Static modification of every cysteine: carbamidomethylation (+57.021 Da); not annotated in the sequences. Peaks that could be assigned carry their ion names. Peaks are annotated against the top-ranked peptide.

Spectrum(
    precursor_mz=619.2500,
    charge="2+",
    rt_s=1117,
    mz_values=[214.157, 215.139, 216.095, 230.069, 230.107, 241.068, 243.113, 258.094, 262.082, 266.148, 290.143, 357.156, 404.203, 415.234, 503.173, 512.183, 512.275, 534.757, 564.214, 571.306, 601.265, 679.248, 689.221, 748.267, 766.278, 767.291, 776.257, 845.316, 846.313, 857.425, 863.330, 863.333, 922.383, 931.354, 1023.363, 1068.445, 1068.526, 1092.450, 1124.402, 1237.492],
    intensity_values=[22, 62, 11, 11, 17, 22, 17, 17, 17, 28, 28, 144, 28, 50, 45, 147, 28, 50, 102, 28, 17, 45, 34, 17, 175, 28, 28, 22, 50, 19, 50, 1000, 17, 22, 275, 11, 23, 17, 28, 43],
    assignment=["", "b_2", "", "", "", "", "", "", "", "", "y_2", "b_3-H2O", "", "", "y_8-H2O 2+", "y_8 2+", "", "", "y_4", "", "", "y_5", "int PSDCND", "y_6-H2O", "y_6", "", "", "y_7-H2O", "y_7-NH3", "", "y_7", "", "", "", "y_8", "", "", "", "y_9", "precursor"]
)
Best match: LTCPSDCNDR
Confidence: confident, 99%
Monoisotopic mass: 1236.4863 Da
Intensity explained: 45%
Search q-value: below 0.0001
Neutral mass: 1236.485 Da

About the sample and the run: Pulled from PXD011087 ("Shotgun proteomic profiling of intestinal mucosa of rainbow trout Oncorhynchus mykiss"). The sample is from Oncorhynchus mykiss. Cleaved with trypsin. Spectrometer: TripleTOF 5600.